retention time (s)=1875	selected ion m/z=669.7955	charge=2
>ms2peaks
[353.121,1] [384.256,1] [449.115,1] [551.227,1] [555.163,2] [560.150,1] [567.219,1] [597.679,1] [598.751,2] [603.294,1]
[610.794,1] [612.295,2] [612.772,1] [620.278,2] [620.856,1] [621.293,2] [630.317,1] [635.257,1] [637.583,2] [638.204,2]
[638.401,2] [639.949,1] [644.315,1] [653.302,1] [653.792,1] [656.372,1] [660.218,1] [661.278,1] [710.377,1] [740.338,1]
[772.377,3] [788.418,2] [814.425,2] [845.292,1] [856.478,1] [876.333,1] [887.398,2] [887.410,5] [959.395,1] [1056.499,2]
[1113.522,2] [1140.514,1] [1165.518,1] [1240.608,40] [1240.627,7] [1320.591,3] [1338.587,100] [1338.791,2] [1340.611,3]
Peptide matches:
1) KGS(ph)VDQY(ph)LLR | 0.90
Mods: phosphorylation on S3 and phosphorylation on Y7 | Theoretical neutral mass: 1337.5782 Da | Error: -1.3 ppm | Explained intensity: 51% | Backbone bonds with an ion: 4 of 9 | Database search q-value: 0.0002 | Protein's organism: Homo sapiens | Measured neutral mass: 1337.576 Da | Order not shown by the fragments: K1-S3, Y7-R10
Identified fragments: parent = 1338.587, y5 = 772.377, y6 = 887.398, y3-17 = 384.256, b5 = 567.219, b3 = 353.121, y4 = 644.315, parent-17(2+) = 661.278

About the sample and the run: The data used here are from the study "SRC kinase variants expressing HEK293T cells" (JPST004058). The sample material stems from Homo sapiens. Sample conditions: strain: HEK293T; material: cell lysate; extract: TiO2 phosphopeptide enrichment. Peptides were produced with trypsin as the protease.